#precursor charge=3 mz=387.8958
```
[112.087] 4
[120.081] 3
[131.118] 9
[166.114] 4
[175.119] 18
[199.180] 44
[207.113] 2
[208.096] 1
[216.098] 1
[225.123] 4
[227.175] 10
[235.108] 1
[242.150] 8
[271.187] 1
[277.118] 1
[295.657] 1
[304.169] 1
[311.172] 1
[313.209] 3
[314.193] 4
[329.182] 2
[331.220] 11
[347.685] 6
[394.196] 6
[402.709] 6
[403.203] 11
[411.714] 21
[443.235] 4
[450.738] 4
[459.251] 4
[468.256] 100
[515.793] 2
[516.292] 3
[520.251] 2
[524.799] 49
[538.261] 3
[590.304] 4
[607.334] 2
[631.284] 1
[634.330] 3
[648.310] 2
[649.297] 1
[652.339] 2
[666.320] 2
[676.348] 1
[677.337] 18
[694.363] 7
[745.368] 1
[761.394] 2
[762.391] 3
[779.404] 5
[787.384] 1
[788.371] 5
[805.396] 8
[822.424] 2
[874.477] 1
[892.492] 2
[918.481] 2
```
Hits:
  LLLQSFERR - 99%
Mods: none; Molecular formula: C52H88N16O14; Theoretical neutral mass: 1160.6666 Da; Precursor error: -0.9 ppm; Backbone bonds with an ion: 7 of 8; Neutral mass: 1160.666 Da; Stretches of unproven order: F6-E7
Fragment assignments:
R-NH3 immonium	112.087
F immonium	120.081
y2^2	166.114
y1	175.119
a2	199.180
internal-SF-CO	207.113
internal-QS	216.098
b2	227.175
internal-SF	235.108
internal-LQ	242.150
internal-FE	277.118
y4-NH3^2	295.657
y4^2	304.169
internal-LQS-H2O	311.172
y2-H2O	313.209
y2-NH3	314.193
internal-LQS	329.182
y2	331.220
y5^2	347.685
y6-H2O^2	402.709
y6-NH3^2	403.203
y6^2	411.714
y3-NH3	443.235
y7-H2O^2	459.251
y7^2	468.256
y8-H2O^2	515.793
internal-SFER	520.251
y8^2	524.799
y4-NH3	590.304
y4	607.334
y5-H2O	676.348
y5-NH3	677.337
y5	694.363
y6-NH3	805.396
y6	822.424
y7-NH3	918.481

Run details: MS2 fragmentation method: HCD. No biological sample was used; the peptides were synthesised.